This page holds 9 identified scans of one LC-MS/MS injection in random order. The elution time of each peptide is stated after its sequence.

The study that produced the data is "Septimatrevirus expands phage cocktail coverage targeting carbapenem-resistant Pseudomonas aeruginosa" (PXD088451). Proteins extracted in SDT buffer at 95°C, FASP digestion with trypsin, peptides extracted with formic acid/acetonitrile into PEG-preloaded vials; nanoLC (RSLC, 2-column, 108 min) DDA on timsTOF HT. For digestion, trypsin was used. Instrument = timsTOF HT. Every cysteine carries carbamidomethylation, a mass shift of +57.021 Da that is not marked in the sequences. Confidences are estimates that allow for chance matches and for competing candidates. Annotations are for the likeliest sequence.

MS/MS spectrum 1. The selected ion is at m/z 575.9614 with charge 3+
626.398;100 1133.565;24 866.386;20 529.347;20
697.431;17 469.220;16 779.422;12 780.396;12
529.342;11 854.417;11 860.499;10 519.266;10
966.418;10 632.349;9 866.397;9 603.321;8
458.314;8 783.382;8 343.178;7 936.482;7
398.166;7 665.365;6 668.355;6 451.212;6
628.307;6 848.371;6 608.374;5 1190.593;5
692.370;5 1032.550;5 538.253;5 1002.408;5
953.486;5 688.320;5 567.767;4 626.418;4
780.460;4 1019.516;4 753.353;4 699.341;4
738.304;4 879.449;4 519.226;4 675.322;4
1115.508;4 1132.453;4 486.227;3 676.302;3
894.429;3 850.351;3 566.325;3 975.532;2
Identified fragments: y6 = 626.40, b8 = 866.39, y5 = 529.35, y7 = 697.43, b4 = 469.22, y8 = 860.50, y4 = 458.31, PQGD internal = 398.17, b4-H2O = 451.21, b8-H2O = 848.37, y10 = 1032.55, y9 = 975.53
Putative peptide: HMLSPQGDYAPAGLIR
ID confidence: almost certain
Close rivals: none in contention
Recorded at 61.0 min

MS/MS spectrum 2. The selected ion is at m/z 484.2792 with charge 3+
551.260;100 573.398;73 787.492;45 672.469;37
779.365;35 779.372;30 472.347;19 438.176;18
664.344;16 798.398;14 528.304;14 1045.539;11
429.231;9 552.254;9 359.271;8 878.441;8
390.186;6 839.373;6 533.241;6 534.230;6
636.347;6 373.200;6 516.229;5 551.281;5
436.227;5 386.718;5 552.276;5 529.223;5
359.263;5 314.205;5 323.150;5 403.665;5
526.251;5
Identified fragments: b5 = 551.26, y5 = 573.40, y7 = 787.49, y6 = 672.47, b7 = 779.37, y4 = 472.35, HGQD internal = 438.18, b6 = 664.34, LDVT internal = 429.23, b8 = 878.44, b7++ = 390.19, b5-H2O = 533.24, b5-NH3 = 534.23, a6 = 636.35, b4 = 436.23, y3 = 359.26, VTL internal = 314.21
Putative peptide: LHGQDLDVTLVIK
ID confidence: almost certain
Close rivals: none in contention
Recorded at 66.4 min

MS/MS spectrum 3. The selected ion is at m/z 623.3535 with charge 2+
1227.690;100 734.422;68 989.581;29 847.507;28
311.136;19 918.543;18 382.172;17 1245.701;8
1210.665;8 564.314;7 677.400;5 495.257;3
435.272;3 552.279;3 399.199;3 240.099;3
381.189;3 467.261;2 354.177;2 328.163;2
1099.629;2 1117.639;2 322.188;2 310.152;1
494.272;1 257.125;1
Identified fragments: y6 = 734.42, y9 = 989.58, y7 = 847.51, b3-NH3 = 311.14, y8 = 918.54, b4-NH3 = 382.17, precursor = 1245.70, y4 = 564.31, y5 = 677.40, b5-NH3 = 495.26, y3 = 435.27, b6-NH3 = 552.28, b4 = 399.20, b2-NH3 = 240.10, b4-H2O = 381.19, b3 = 328.16, y10-H2O = 1099.63, y10 = 1117.64, y2 = 322.19, b3-H2O = 310.15, b5-H2O = 494.27, b2 = 257.13
Putative peptide: QQAAIGLEIFR
ID confidence: almost certain
Close rivals: none in contention
Recorded at 74.8 min

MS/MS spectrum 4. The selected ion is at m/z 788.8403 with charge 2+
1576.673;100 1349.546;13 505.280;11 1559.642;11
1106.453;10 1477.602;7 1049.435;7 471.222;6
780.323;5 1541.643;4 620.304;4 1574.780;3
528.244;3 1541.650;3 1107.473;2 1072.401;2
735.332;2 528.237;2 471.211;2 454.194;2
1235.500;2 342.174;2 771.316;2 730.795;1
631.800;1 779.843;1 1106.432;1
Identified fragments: precursor = 1576.67, y12 = 1349.55, y4 = 505.28, y10 = 1106.45, y13 = 1477.60, y9 = 1049.44, b4 = 471.22, precursor-NH3++ = 780.32, y5 = 620.30, b5 = 528.24, b10 = 1072.40, y6 = 735.33, b4-NH3 = 454.19, y11 = 1235.50, b3 = 342.17, y13-NH3++ = 730.80, precursor-H2O++ = 779.84
Putative peptide: VQNEGPGCDDPNFK
ID confidence: almost certain
Close rivals: none in contention
Recorded at 35.8 min

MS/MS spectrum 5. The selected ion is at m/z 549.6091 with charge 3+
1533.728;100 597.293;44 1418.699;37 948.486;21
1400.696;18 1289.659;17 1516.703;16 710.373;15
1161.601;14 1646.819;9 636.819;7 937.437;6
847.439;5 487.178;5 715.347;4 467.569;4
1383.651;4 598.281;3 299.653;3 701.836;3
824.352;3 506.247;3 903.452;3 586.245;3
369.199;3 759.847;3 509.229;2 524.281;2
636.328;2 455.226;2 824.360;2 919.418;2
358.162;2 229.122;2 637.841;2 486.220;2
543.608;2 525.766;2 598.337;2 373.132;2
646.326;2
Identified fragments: y13 = 1533.73, y5 = 597.29, y12 = 1418.70, y8 = 948.49, y12-H2O = 1400.70, y11 = 1289.66, y13-NH3 = 1516.70, y6 = 710.37, y10 = 1161.60, precursor = 1646.82, y11-NH3++ = 636.82, b8 = 937.44, y7 = 847.44, DEQN internal = 487.18, y3 = 369.20, y9++ = 524.28, y11-H2O++ = 636.33, b3 = 358.16, b2 = 229.12, b4 = 486.22, precursor-H2O+++ = 543.61, b9++ = 525.77
Putative peptide: IDEQNVTHLPMHGR
ID confidence: almost certain
Close rivals: none in contention
Recorded at 42.5 min

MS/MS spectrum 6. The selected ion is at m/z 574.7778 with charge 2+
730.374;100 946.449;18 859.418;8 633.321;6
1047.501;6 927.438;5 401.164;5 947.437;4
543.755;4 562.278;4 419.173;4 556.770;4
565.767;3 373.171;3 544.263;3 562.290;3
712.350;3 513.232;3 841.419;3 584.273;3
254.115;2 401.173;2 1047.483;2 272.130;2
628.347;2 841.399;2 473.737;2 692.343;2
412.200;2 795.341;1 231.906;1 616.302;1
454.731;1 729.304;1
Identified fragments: y8 = 730.37, y10 = 946.45, y9 = 859.42, y7 = 633.32, y11 = 1047.50, b4-H2O = 401.16, y6 = 562.28, b4 = 419.17, precursor-H2O++ = 565.77, y6-H2O = 544.26, y8-H2O = 712.35, PATDGA internal = 513.23, b3-H2O = 272.13, y9-H2O = 841.40, y10++ = 473.74, y7-NH3 = 616.30
Putative peptide: TTSEPATDGAAK
ID confidence: almost certain
Close rivals: none in contention
Recorded at 20.1 min

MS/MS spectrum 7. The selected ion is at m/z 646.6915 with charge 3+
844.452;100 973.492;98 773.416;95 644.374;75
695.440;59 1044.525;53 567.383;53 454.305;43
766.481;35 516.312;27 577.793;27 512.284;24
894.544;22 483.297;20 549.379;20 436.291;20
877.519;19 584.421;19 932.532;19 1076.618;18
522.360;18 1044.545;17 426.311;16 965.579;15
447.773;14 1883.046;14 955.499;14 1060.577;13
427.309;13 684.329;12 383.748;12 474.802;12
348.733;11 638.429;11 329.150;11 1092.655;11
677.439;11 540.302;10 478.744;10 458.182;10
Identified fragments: y7 = 844.45, y8 = 973.49, y6 = 773.42, y5 = 644.37, b6 = 695.44, y9 = 1044.53, b5 = 567.38, b4 = 454.31, b7 = 766.48, y4 = 516.31, y10-H2O++ = 577.79, b8 = 894.54, b5-H2O = 549.38, b4-H2O = 436.29, b8-NH3 = 877.52, b10-H2O = 1076.62, b9 = 965.58, y8-H2O = 955.50, b6-H2O = 677.44, y8-NH3++ = 478.74
Putative peptide: QVILLQAQAEAEQELVR
ID confidence: almost certain
Close rivals: none in contention
Recorded at 78.9 min

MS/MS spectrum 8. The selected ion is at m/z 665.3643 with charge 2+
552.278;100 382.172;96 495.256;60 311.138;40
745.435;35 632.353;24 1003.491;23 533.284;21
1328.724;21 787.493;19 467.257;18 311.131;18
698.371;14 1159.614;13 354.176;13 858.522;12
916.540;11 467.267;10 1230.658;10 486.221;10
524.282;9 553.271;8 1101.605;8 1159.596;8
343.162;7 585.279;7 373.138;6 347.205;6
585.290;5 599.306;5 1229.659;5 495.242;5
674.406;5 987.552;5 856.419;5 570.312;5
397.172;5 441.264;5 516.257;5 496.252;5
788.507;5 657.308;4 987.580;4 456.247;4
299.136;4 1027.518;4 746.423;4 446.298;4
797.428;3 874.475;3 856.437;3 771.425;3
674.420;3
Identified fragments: y6 = 745.44, y5 = 632.35, y4 = 533.28, b7 = 698.37, y10 = 1159.61, y7 = 858.52, y11 = 1230.66, b4 = 343.16, AGDE internal = 373.14, y3 = 347.21, b6 = 585.29, y4-NH3 = 516.26
Putative peptide: VAGDELLVWTAR
ID confidence: almost certain
Close rivals: none in contention
Recorded at 74.9 min

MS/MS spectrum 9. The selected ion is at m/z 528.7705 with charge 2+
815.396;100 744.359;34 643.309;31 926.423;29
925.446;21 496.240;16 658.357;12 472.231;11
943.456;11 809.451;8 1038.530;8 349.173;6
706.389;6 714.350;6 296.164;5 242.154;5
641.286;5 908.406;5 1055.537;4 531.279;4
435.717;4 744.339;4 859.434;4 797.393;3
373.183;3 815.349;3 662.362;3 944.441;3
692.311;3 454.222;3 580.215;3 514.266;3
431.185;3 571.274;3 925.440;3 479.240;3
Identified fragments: y7 = 815.40, y6 = 744.36, y5 = 643.31, y8-NH3 = 926.42, y4 = 496.24, y8++ = 472.23, y8 = 943.46, y3 = 349.17, b3-NH3 = 296.16, y7-H2O = 797.39, y8-H2O = 925.44
Putative peptide: LQATFFDSK
ID confidence: almost certain
Close rivals: none in contention
Recorded at 56.6 min